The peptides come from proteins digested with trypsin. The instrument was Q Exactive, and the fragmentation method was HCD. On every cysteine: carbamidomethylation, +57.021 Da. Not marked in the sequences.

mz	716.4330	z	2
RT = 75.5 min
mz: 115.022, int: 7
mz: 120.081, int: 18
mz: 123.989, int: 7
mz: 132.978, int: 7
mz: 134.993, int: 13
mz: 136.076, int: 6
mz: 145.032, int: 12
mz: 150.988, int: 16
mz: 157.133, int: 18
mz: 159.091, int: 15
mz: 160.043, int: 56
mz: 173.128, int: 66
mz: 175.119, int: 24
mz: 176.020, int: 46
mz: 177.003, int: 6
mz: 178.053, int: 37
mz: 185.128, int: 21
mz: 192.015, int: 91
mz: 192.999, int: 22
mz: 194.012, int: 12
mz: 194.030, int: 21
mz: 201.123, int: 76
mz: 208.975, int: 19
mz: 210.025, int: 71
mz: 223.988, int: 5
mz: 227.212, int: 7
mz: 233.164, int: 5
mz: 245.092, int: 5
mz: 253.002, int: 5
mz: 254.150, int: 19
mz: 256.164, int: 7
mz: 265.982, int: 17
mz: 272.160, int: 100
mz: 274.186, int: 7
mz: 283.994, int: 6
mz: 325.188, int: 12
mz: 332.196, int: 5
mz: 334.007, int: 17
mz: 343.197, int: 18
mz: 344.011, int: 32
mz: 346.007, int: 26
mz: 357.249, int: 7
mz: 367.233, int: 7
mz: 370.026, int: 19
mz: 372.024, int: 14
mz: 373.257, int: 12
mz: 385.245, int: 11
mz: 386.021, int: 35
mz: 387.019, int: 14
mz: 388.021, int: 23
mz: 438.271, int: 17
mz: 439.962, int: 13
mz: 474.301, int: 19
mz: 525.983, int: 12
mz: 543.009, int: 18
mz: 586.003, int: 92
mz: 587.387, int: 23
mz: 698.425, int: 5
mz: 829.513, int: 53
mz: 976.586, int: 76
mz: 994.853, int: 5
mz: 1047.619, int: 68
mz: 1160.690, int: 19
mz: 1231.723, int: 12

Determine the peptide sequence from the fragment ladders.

A precursor at m/z 716.4330 with charge 2+ means a neutral mass of 1430.851 Da.

y series from the C-terminal end, starting value H2O + H+ (19.018):
y1 175.119: +156.101 = R
y2 274.186: +99.067 = V
y3 373.257: +99.071 = V
y4 474.301: +101.044 = T
y5 587.387: +113.086 = L/I
y7 829.513: +242.126 = a gap (could be E + L/I, or K + N, in either order)
y8 976.586: +147.073 = F
y9 1047.619: +71.033 = A
y10 1160.690: +113.071 = L/I
y11 1231.723: +71.033 = A
Step from the final y ion to the whole peptide (MH+): 200.14 = a gap (could be L/I + S, or T + V, in either order)

b-ion ladder, read starting at the N-terminus, from a single proton (1.007):
b2 201.123: +200.116 = a gap (could be L/I + S, or T + V, in either order)
b3 272.160: +71.037 = A
b4 385.245: +113.085 = L/I

Together the steps give [gap 200.116]ALAF[gap 242.126]LTVVR, with each open stretch written as its mass. L stands for leucine or isoleucine, which have the same mass.

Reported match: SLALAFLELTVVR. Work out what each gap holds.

The gap of 200.116 is SL, calculated 200.116.
The gap of 242.126 is LE, calculated 242.127.
Whole peptide: calculated 1430.850 Da, measured 1430.851.

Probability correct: 0.99
Fragment ions:
ion	m/z
Imm-F	120.081
LA-CO internal	157.133
a2	173.128
y1	175.119
LA internal	185.128
b2	201.123
b3-H2O	254.150
ALA internal	256.164
b3	272.160
y2	274.186
LAF internal	332.196
a4	357.249
b4-H2O	367.233
y3	373.257
b4	385.245
b5-H2O	438.271
y4	474.301
y5	587.387
b7-H2O	698.425
y7	829.513
y8	976.586
y9	1047.619
y10	1160.690
y11	1231.723